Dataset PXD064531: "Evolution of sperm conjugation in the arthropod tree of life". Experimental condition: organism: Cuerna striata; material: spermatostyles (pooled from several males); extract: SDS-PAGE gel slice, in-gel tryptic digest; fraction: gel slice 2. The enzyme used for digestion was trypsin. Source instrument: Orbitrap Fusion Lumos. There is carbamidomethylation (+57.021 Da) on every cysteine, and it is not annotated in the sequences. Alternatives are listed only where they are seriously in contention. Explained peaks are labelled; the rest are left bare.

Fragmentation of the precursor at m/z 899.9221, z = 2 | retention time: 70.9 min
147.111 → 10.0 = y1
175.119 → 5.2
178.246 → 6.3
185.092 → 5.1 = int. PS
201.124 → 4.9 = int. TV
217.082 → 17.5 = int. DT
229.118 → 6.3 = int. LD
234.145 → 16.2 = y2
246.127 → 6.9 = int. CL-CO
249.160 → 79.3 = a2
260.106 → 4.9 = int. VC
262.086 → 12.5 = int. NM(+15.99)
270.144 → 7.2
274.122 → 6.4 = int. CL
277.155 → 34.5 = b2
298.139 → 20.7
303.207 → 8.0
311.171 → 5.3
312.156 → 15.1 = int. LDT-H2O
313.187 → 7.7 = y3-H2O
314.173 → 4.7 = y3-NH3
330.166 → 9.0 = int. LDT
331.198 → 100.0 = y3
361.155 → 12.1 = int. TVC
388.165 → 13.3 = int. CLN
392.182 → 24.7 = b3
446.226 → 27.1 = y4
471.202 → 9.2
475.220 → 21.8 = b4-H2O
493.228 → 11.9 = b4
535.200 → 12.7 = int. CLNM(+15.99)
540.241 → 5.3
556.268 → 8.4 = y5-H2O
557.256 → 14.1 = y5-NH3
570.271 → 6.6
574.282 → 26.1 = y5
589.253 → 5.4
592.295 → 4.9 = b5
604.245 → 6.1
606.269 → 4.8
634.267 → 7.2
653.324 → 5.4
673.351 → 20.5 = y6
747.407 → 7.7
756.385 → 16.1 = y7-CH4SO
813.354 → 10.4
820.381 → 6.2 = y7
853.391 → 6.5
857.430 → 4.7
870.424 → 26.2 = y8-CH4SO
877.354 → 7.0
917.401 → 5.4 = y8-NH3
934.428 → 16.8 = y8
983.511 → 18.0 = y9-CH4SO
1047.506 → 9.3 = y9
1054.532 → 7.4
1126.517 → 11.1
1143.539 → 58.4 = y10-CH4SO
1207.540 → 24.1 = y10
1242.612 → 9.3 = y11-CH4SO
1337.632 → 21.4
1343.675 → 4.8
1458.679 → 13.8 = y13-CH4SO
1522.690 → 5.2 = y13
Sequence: YLDTVCLNM(+15.99)VQDPSK (confident, 99%)
PTMs: oxidation on M9 | Calculated monoisotopic mass: 1797.8277 Da | Cleavages seen: 13 of 14 | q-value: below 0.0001